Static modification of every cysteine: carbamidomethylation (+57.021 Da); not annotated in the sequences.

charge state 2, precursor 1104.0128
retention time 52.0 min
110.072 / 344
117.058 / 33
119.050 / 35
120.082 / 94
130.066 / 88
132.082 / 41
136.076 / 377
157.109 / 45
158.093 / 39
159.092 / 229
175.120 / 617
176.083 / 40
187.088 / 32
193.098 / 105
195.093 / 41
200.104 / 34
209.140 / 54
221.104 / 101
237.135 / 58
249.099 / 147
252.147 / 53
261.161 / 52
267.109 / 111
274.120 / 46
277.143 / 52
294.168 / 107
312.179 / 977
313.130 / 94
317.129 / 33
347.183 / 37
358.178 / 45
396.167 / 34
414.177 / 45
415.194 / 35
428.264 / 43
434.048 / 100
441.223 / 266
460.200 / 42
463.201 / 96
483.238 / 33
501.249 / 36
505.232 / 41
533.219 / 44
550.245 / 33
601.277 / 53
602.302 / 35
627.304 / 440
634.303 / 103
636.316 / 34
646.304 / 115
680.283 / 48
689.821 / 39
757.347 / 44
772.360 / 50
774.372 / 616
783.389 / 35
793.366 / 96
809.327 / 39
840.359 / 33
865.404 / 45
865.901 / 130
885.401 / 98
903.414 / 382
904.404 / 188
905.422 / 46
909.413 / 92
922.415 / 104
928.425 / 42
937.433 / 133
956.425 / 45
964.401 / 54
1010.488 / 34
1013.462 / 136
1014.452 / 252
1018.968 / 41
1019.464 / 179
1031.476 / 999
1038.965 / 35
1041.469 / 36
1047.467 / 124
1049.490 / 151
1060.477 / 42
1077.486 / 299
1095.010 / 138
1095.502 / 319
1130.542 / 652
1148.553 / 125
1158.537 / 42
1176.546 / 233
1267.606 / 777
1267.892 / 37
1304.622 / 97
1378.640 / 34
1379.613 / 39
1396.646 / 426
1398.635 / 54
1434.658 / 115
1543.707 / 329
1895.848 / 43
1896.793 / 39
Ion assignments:
ion	m/z
y1 +R	175.120
y2 +H	312.179
y3 +E	441.223
y4 +W	627.304
y5 +F	774.372
y6 +E	903.414
y7 +Q	1031.476
y8 +V	1130.542
y9 +H	1267.606
y9++	634.303
y10 +E	1396.646
y11 +F	1543.707
y11++	772.360
y12++ +W	865.404
y14++ +GS	937.433
y15++ +Y	1018.968
y16++ +G	1047.467
b9	1077.486
b10 +V	1176.546
b11 +Q	1304.622
b15	1895.848
y1-H2O	157.109
y1-NH3	158.093
y2-H2O	294.168
y5-NH3	757.347
y6-H2O	885.401
y7-H2O	1013.462
y7-NH3	1014.452
y10-H2O	1378.640
y10-NH3	1379.613
y10-H2O++	689.821
y14-H2O++	928.425
y16-NH3++	1038.965
b6-H2O	646.304
b7-H2O	793.366
b8-H2O	922.415
b10-H2O	1158.537
a9	1049.490
a10	1148.553
prec-H2O++	1095.010
prec-NH3++	1095.502
internal-HV-CO	209.140
internal-HV	237.135
internal-EH-H2O	249.099
internal-EH	267.109
internal-SW	274.120
internal-FEH-H2O	396.167
internal-FEH	414.177
internal-WFE	463.201
H immonium	110.072
F immonium	120.082
Y immonium	136.076
W immonium	159.092
What it could be:
#1 LGYGSWFEHVQEFWEHR	0.99
Elemental formula: C105H135N27O27 | Calculated mass: 2206.0021 Da | Error: +4.1 ppm | Explained intensity: 81% | Backbone bonds with an ion: 15 of 16 | Taxon: Homo sapiens | Measured neutral mass: 2206.011 Da | Residues the ladder does not order: G4-S5

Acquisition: The sample was taken from Homo sapiens. The digestion used trypsin. The data were collected using HCD fragmentation.